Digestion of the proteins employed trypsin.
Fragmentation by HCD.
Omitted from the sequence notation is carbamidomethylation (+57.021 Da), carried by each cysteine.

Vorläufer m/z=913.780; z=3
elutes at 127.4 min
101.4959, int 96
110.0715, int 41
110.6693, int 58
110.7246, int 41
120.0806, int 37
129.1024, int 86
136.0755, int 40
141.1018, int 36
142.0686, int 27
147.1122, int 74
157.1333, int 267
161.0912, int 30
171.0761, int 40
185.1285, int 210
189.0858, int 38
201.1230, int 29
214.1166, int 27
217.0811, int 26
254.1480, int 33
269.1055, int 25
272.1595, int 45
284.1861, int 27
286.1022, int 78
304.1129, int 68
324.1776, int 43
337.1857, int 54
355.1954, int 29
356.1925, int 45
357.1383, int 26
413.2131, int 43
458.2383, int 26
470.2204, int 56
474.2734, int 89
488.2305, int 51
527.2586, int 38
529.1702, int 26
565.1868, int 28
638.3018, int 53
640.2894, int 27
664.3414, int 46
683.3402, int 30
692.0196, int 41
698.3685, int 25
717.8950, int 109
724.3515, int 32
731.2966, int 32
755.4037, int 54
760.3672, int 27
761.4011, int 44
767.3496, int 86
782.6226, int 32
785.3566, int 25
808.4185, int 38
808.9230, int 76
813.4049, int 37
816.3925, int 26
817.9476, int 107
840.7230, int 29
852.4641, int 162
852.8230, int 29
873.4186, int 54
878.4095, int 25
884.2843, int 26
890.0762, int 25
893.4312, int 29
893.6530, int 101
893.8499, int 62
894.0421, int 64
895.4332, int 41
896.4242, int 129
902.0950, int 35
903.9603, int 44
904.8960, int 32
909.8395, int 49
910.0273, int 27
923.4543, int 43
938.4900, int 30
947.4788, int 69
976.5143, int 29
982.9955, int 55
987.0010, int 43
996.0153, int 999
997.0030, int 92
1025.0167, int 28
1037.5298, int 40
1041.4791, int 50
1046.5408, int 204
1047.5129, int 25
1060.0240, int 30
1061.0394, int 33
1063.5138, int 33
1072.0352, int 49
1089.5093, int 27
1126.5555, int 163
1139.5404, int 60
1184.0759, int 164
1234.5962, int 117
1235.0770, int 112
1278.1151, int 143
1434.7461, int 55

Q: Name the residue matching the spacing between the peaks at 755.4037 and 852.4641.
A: Gap of 97.0604 observed, consistent with residue mass 97.0528 for proline (P).

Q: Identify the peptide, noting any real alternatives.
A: ALSTDCTPSGDLSPLSREPPPSPMVK (very high)

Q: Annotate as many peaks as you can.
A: 129.1024 [y_1-H2O]; 147.1122 [y_1]; 157.1333 [a_2]; 161.0912 [internal ST-CO]; 171.0761 [internal ST-H2O]; 185.1285 [b_2]; 189.0858 [internal ST]; 201.1230 [internal LS]; 217.0811 [internal TD]; 254.1480 [b_3-H2O]; 272.1595 [b_3]; 286.1022 [internal STD-H2O]; 304.1129 [internal STD]; 355.1954 [b_4-H2O]; 357.1383 [internal PSGD]; 470.2204 [b_5-H2O]; 474.2734 [y_4]; 488.2305 [b_5]; 717.8950 [y_13²⁺]; 731.2966 [b_7-H2O]; 755.4037 [y_7]; 761.4011 [y_14²⁺]; 817.9476 [y_15²⁺]; 852.4641 [y_8]; 903.9603 [y_17²⁺]; 938.4900 [y_18-H2O²⁺]; 947.4788 [y_18²⁺]; 987.0010 [y_19-H2O²⁺]; 996.0153 [y_19²⁺]; 1037.5298 [y_20-H2O²⁺]; 1041.4791 [b_20²⁺]; 1046.5408 [y_20²⁺]; 1126.5555 [y_21²⁺]; 1184.0759 [y_22²⁺]; 1234.5962 [y_23²⁺]; 1278.1151 [y_24²⁺]

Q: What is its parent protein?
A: Arf-GAP with GTPase, ANK repeat and PH domain-containing protein 2 (AGAP2, Q99490), residues 806 to 831.

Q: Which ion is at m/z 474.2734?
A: The peak at m/z 474.2734 is the ion y_4, which here means the last 4 residues (PMVK), charge 1+.

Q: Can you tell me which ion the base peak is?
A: At m/z 996.0153: y_19²⁺, corresponding to the last 19 residues (PSGDLSPLSREPPPSPMVK), charge 2+.